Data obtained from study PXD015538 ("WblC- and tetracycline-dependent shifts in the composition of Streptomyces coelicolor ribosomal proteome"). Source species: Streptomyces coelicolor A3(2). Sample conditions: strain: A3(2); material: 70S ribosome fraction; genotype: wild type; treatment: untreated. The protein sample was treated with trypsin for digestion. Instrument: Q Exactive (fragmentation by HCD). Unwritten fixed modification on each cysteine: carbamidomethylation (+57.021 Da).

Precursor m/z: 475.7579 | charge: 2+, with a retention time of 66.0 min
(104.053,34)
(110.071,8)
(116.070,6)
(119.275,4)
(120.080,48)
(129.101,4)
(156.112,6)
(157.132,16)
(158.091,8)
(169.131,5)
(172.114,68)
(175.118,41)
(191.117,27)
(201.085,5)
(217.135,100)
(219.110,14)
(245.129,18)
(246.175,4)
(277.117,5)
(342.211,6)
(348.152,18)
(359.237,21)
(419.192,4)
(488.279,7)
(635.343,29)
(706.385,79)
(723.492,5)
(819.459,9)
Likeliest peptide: MLAFEALR
Assignment confidence: 0.99
Modifications: none
Intensity explained: 79%
Bond coverage: 6 of 7
Protein: Conserved hypothetical Sun-family protein SCL6.29c (SCO1472, Q9L0Y7)
Taxon: Streptomyces coelicolor
Measured neutral mass: 949.501 Da
What each peak is:
175.118 → y1
359.237 → y3
488.279 → y4
635.343 → y5
706.385 → y6
819.459 → y7
245.129 → b2
158.091 → y1-NH3
342.211 → y3-NH3
217.135 → a2
191.117 → AF-CO internal
201.085 → EA internal
219.110 → AF internal
277.117 → FE internal
348.152 → AFE internal
419.192 → AFEA internal
104.053 → imm M
120.080 → imm F